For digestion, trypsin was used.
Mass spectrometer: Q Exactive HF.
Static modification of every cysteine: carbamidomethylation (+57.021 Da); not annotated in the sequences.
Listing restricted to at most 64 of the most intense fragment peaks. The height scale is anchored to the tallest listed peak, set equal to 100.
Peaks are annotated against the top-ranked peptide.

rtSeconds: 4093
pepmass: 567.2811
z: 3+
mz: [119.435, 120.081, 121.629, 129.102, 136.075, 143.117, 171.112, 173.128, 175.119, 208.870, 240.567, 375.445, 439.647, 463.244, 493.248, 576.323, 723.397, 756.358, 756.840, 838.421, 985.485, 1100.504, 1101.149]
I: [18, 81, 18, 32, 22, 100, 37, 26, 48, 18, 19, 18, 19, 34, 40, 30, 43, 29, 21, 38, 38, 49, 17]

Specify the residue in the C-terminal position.
R, arginine.

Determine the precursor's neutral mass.
1698.821 Da = 3 × (m/z − 1.00728).

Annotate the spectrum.
175.12 is y1 +R, 463.24 is y3 +CK, 576.32 is y4 +I, 723.40 is y5 +F, 838.42 is y6 +D, 985.49 is y7 +F, 493.25 is y7++, 1100.50 is y8 +D, 171.11 is b2 +AV, 756.36 is y12-H2O++, 756.84 is y12-NH3++, 143.12 is a2, 120.08 is imm(F)

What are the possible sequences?
AVQGMLDFDFICKR (prob. 99%)